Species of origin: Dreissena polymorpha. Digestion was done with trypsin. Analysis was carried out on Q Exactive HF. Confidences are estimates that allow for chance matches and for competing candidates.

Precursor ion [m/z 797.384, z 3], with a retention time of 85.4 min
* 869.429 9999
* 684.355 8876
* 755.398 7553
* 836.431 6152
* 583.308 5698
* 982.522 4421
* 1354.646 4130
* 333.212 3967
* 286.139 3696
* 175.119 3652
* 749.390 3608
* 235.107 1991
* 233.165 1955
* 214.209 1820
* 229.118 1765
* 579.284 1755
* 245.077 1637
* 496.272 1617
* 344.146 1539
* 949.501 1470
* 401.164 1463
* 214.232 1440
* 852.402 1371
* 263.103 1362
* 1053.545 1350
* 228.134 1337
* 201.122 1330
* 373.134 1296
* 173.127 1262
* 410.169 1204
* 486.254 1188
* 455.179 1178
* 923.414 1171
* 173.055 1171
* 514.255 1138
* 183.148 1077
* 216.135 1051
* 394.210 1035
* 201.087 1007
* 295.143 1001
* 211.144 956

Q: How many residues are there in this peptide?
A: Its length is 22 residues.

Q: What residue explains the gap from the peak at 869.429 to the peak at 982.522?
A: A gap of 113.093 fits leucine or isoleucine (L/I), residue mass 113.084.

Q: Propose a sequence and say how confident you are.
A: GVEDLDFFIGDEALNATSYSVK
ID confidence: 99%

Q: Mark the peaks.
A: int GD 173.055 | int EA 201.087 | int VE-CO 201.122 | int LN 228.134 | int VE 229.118 | int DF-CO 235.107 | int ED 245.077 | int DF 263.103 | b3 286.139 | int FF 295.143 | y3 333.212 | int VED 344.146 | int GDEA 373.134 | b4 401.164 | int DFF 410.169 | a5 486.254 | y4 496.272 | b5 514.255 | y5 583.308 | y6 684.355 | y7 755.398 | y8-NH3 852.402 | y8 869.429 | b8 923.414 | y9 982.522 | y10 1053.545 | y13 1354.646

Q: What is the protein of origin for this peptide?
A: Actin-related protein 3 (DPMN_061012, A0A9D4C722), residues 54 to 75.

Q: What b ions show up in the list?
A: b3, b4, b5 and b8.